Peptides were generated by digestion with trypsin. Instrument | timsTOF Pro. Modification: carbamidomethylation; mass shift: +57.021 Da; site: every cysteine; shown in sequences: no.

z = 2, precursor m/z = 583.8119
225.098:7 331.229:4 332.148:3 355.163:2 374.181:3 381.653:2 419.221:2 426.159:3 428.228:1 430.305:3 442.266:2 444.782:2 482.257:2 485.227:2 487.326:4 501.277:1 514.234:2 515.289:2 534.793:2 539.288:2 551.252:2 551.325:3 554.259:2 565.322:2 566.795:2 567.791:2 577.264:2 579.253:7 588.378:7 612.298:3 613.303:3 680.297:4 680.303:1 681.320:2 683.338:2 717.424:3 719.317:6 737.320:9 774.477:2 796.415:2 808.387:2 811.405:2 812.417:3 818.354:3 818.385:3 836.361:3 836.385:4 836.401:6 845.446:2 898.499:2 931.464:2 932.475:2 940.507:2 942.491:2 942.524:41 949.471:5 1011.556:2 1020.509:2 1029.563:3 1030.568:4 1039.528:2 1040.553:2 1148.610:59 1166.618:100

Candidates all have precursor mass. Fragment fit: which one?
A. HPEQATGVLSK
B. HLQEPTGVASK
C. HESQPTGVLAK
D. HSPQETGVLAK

D

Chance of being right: 0.99
Fragment annotation: 331.229 [y3] | 430.305 [y4] | 487.326 [y5] | 588.378 [y6] | 717.424 [y7] | 942.524 [y9] | 1029.563 [y10] | 515.289 [y10^2] | 225.098 [b2] | 579.253 [b5] | 680.297 [b6] | 737.320 [b7] | 836.385 [b8] | 949.471 [b9] | 1020.509 [b10] | 1011.556 [y10-H2O] | 719.317 [b7-H2O] | 818.385 [b8-H2O] | 931.464 [b9-H2O] | 1166.618 [precursor] | 355.163 [PQE internal] | 612.298 [PQETGV internal] | 932.475 [b9-H2O 13C]